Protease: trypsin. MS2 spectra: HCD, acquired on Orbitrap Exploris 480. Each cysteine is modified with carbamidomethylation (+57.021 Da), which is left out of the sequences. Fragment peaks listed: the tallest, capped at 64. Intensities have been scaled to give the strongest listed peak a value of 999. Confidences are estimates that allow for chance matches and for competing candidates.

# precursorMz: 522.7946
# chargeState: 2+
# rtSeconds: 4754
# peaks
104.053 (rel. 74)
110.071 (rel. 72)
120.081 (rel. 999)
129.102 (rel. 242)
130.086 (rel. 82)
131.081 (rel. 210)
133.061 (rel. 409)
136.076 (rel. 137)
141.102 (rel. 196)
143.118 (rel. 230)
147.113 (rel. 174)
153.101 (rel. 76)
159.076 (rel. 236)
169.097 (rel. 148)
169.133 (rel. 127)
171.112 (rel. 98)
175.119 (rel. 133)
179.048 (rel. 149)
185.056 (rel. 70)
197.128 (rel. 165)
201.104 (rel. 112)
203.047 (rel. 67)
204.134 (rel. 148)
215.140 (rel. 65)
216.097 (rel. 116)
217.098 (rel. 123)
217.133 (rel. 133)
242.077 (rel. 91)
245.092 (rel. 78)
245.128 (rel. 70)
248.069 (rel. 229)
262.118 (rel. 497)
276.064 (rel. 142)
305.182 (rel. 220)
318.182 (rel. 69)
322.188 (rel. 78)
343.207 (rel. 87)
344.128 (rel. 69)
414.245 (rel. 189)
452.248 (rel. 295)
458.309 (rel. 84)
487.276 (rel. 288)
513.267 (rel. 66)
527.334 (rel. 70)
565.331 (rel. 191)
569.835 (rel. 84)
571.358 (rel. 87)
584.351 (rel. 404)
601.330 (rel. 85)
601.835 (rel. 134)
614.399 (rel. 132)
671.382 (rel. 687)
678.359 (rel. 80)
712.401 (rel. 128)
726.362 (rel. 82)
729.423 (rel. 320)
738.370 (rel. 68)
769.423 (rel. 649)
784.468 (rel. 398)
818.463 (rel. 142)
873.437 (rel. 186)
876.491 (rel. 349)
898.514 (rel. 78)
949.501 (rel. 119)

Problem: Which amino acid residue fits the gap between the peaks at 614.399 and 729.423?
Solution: Subtraction gives 115.024, which matches the residue mass of aspartate (D) (115.027).

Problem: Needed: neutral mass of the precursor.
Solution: 1043.575 Da, calculated as (m/z − 1.00728) × 2.

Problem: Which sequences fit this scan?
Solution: APFDGVIGLR, 99%

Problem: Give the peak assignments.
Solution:
mz,ion
175.119,y1
458.309,y4
614.399,y6
729.423,y7
876.491,y8
487.276,y9++
169.097,b2
712.401,y7-NH3
141.102,a2
120.081,immonium F